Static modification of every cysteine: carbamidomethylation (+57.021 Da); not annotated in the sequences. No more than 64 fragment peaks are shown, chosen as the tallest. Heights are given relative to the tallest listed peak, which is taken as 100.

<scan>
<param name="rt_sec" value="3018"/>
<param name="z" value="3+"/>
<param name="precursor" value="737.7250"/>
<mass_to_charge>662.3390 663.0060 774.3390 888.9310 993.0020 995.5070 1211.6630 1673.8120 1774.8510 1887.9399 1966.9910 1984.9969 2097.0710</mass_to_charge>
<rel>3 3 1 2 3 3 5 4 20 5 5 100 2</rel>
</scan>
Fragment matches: 1211.6630 [y10]; 1673.8120 [y14]; 1774.8510 [y15 +T]; 1887.9399 [y16 +I]; 1984.9969 [y17 +P]; 993.0020 [y17++]; 662.3390 [y17+++]; 1966.9910 [y17-H2O]
Possible sequences:
1) IIPITSEMDGEKFFILTEK - 90%
Molecular formula: C102H163N21O31S
Precursor error: -0.6 ppm
Cleavages seen: 5 of 18
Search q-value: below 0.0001
Organism: Flavobacterium johnsoniae
Neutral mass: 2210.153 Da
Order not fixed by the main ion series: S6-D9, G10-K19

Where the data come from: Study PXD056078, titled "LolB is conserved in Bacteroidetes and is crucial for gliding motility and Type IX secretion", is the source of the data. Species sampled: Flavobacterium johnsoniae. Digestion of the proteins employed trypsin. Spectra were acquired on timsTOF Pro.